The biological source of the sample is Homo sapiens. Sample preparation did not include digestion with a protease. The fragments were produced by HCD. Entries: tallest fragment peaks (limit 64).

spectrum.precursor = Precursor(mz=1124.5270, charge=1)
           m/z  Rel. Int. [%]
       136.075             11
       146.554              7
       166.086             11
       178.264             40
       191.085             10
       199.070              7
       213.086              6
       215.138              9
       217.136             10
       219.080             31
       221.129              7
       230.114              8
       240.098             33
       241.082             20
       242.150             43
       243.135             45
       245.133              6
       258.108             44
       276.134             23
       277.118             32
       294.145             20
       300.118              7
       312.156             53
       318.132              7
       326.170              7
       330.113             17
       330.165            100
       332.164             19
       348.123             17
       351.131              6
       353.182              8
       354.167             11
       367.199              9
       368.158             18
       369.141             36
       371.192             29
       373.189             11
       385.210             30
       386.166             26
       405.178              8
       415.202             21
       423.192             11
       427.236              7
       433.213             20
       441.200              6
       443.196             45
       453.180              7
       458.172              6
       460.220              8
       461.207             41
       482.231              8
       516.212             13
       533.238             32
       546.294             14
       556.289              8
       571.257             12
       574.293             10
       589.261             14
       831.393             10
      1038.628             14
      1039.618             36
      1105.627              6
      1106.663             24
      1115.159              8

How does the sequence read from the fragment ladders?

Neutral precursor mass: 1123.520 Da, from m/z 1124.5270 at charge 1+.

y series, C-terminal residue first, counted from water plus a proton (19.018):
y1 166.086: +147.068 = F
y2 294.145: +128.059 = Q
y3 423.192: +129.047 = E
MH+ exceeds the last y ion by 701.34, corresponding to a stretch of undetermined residues

b series read N-terminus first; origin at a proton (1.007):
b2 243.135: +242.128 = maybe E + L/I, or K + N; order not shown
b3 330.165: +87.030 = S
b4 461.207: +131.042 = M
b5 574.293: +113.086 = L/I
b7 831.393: +257.100 = maybe A + W, or E + Q; order not shown
From the end of the b ladder to the whole peptide (MH+, less water): 275.12 = maybe F + Q, or K + M(+15.99); order not shown

The complement of y 423.192 lies 128.05 from b 574.293: Q

These steps get as far as <gap 242.128>SMLQEQF, leaving the gaps open. L = Leu or Ile.

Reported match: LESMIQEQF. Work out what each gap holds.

- LE: calculated 242.127, observed 242.128
Calculated mass 1123.522 Da; observed 1123.520 Da.

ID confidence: almost certain, 99%
Peak assignments:
mz,ion
166.086,y1
294.145,y2
423.192,y3
243.135,b2
330.165,b3
461.207,b4
574.293,b5
831.393,b7
276.134,y2-H2O
405.178,y3-H2O
533.238,y4-H2O
443.196,b4-H2O
215.138,a2
433.213,a4
546.294,a5
330.113,int. ESM-H2O
332.164,int. SMI
348.123,int. ESM
353.182,int. IQE-H2O
368.158,int. QEQ-H2O
371.192,int. IQE
373.189,int. MIQ
386.166,int. QEQ
460.220,int. SMIQ